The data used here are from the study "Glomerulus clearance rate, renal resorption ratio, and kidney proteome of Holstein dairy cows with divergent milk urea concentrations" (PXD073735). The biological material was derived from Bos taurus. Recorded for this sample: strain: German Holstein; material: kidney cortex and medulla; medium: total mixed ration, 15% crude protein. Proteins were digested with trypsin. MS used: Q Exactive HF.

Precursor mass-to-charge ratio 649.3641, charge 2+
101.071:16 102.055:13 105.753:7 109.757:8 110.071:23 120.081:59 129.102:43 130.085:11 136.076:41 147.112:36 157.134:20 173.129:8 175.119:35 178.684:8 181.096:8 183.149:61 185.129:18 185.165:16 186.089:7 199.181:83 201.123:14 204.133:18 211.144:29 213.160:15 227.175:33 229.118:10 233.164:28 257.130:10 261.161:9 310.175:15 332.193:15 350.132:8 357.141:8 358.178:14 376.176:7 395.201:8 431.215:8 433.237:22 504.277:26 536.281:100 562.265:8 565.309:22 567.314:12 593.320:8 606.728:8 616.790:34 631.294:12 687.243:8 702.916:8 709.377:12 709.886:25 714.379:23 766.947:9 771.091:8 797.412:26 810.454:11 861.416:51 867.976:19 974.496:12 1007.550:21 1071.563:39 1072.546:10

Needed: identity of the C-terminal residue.
Lysine (K)

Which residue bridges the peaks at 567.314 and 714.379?
They sit 147.065 apart, and that matches phenylalanine (F) (residue mass 147.068).

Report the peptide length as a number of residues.
A total of 11 residues.

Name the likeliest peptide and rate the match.
  ILPIM[Oxidation]FGSLYK (99%)

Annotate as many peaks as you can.
147.112 = y1+ +K | 310.175 = y2+ +Y | 567.314 = y5+ +GSL | 714.379 = y6+ +F | 861.416 = y7+ +M[Oxidation] | 431.215 = y7++ | 974.496 = y8+ +I | 1071.563 = y9+ +P | 536.281 = y9++ | 227.175 = b2+ +IL | 129.102 = y1-H2O+ | 130.085 = y1-NH3+ | 797.412 = y7-CH4SO+ | 1007.550 = y9-CH4SO+ | 504.277 = y9-CH4SO++ | 199.181 = a2+ | 173.129 = int. SL-CO | 183.149 = int. LP-CO | 201.123 = int. SL | 211.144 = int. LP | 358.178 = int. PIM[Oxidation] | 562.265 = int. PIM[Oxidation]FG | 120.081 = Imm-F | 136.076 = Imm-Y

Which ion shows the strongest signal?
m/z 536.281 = y9++; the last 9 residues (PIMFGSLYK), charge 2+.